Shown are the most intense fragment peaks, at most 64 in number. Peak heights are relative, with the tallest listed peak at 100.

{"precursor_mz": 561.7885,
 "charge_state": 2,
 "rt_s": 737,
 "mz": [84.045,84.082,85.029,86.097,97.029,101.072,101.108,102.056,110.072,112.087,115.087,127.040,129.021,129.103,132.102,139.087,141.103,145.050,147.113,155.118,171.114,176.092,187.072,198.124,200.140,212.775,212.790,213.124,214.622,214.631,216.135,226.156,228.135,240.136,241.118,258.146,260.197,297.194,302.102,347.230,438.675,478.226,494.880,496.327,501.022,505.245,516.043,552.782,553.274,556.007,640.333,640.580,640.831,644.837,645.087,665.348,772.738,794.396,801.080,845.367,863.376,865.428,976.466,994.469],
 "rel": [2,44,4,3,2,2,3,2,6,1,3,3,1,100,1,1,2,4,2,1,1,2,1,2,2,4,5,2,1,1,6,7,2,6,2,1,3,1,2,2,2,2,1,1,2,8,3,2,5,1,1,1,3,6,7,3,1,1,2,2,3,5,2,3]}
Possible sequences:
1) KEAEGSSSSKL, 99%
PTMs: none; Chemical formula: C45H79N13O20; Calculated mass: 1121.5564 Da; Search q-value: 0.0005; Organism: Homo sapiens; Precursor neutral mass: 1121.562 Da; Stretches of unproven order: G5-S8
Peak annotations: 132.102 is y1 | 260.197 is y2 | 347.230 is y3 | 665.348 is y7 | 794.396 is y8 | 865.428 is y9 | 994.469 is y10 | 258.146 is b2 | 863.376 is b9 | 976.466 is y10-H2O | 240.136 is b2-H2O | 241.118 is b2-NH3 | 845.367 is b9-H2O | 101.108 is a1 | 552.782 is precursor-H2O^2 | 553.274 is precursor-NH3^2 | 84.045 is E-H2O immonium | 84.082 is K-NH3 immonium | 86.097 is L/I immonium | 102.056 is E immonium

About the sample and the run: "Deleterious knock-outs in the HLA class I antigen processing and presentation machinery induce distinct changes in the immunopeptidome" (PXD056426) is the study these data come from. Organism(s): Homo sapiens. Conditions of this sample: strain: HAP1; material: cultured cells; extract: HLA class I immunopeptides (W6/32 immunoprecipitation). Measurement was carried out with no protease digestion. These are HCD spectra acquired on Q Exactive HF.